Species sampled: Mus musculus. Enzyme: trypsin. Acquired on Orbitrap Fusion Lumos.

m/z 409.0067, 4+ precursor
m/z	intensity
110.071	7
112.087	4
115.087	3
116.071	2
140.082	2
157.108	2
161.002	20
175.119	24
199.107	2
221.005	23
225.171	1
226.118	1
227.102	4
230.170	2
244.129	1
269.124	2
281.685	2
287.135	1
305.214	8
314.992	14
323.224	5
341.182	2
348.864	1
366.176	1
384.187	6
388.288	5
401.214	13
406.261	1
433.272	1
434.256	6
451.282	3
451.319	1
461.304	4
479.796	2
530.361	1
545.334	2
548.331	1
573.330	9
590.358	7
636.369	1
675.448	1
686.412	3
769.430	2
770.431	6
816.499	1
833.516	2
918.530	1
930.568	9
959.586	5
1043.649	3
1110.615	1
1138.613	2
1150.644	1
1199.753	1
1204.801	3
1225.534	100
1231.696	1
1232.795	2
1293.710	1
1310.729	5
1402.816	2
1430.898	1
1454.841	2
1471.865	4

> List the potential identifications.
1) (tmtpro)-ERLPK(tmtpro)PER (prob. 99%)

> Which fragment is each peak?
112.087,imm. R-17
157.108,y1-18
175.119,y1
287.135,y2-17
305.214,whole tag
384.187,y3-17
401.214,y3
406.261,a1
434.256,b1
573.330,b2-17
590.358,b2
675.448,a3
686.412,b3-17
833.516,y4
930.568,y5
1043.649,y6
1199.753,y7
1204.801,a5
1232.795,b5

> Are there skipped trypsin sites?
The number of missed sites is 1: after R2.

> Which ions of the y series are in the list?
y1, y3, y4, y5, y6 and y7.